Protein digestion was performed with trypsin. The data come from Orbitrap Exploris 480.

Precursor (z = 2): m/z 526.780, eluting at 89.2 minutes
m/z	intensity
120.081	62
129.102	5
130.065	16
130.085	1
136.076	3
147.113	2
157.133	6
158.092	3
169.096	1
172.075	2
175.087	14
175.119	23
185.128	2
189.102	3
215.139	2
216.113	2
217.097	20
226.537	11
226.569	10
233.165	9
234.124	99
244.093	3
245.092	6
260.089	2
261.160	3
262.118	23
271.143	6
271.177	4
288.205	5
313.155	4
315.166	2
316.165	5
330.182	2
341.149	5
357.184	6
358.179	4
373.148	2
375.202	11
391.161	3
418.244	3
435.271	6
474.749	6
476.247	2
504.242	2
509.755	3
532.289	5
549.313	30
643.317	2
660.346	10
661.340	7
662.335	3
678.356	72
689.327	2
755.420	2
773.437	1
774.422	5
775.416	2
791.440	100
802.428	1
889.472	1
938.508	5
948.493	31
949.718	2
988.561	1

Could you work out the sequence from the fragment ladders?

Precursor neutral mass is 1051.545 Da (m/z 526.780, charge state 2+).

In the y series, reading runs from the C-terminus and begins at water plus a proton (19.018):
y1 175.119: +156.101 = R
y2 288.205: +113.086 = L/I
y3 435.271: +147.066 = F
y4 549.313: +114.042 = N
y5 678.356: +129.043 = E
y6 791.440: +113.084 = L/I
y7 938.508: +147.068 = F
From the final y ion to the full peptide (MH+): 114.04 = N

The b ladder begins at 1.007 (a proton) and is read from the N-terminus:
b2 262.118: +261.111 = perhaps F + N (order unknown)
b3 375.202: +113.084 = L/I
b4 504.242: +129.040 = E

Peptide: NFLENFLR | calculated mass: 1051.545 Da. Caveat: nothing in these steps tells L from I.

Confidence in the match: 0.99
Interpreted peaks: immonium F at 120.081; y1-NH3 at 158.092; y1 at 175.119; int FL-CO at 233.165; a2 at 234.124; int EN at 244.093; b2-NH3 at 245.092; int FL at 261.160; b2 at 262.118; y2-NH3 at 271.177; y2 at 288.205; b3-NH3 at 358.179; int ENF-H2O at 373.148; b3 at 375.202; int ENF at 391.161; y3-NH3 at 418.244; y3 at 435.271; a4 at 476.247; b4 at 504.242; y4-NH3 at 532.289; y4 at 549.313; y5-H2O at 660.346; y5 at 678.356; y6-H2O at 773.437; y6 at 791.440; y7 at 938.508